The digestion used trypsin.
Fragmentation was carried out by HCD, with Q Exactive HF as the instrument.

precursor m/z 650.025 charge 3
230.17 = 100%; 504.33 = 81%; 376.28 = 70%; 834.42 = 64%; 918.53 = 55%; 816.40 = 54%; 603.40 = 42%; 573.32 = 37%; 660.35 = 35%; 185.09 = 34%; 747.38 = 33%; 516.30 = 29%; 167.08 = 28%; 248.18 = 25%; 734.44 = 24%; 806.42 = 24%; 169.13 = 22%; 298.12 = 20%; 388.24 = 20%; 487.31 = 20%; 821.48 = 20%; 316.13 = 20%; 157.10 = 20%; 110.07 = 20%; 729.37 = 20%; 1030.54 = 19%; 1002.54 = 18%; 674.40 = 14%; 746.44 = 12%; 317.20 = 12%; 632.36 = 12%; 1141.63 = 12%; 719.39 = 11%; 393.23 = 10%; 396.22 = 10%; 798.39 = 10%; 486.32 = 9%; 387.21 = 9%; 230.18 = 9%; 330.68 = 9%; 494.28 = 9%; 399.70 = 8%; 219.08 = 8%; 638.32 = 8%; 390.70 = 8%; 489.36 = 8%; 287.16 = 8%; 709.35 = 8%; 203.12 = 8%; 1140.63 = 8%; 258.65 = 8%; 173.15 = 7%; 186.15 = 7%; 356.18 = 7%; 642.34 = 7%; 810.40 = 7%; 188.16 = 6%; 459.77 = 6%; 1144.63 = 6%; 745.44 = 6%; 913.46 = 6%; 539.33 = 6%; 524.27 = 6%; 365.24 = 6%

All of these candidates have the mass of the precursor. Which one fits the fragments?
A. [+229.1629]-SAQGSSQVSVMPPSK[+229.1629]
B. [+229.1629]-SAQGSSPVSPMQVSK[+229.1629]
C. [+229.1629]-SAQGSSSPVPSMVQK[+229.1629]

Candidate C, [+229.1629]-SAQGSSSPVPSMVQK[+229.1629].

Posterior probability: 99%
Explained peaks:
int. SP-CO	157.10
int. SP-H2O	167.08
int. SP	185.09
int. SM	219.08
whole tag	230.17
int. PSM-H2O	298.12
int. PSM	316.13
b1	317.20
y1	376.28
b2	388.24
y6++	459.77
y2-H2O	486.32
y2-NH3	487.31
y2	504.33
b3	516.30
b4	573.32
y3	603.40
a5	632.36
b5-H2O	642.34
b5	660.35
a6	719.39
b6-H2O	729.37
y4	734.44
b6	747.38
a7	806.42
b7-H2O	816.40
y5	821.48
b7	834.42
b8-H2O	913.46
y6	918.53
a9	1002.54
b9	1030.54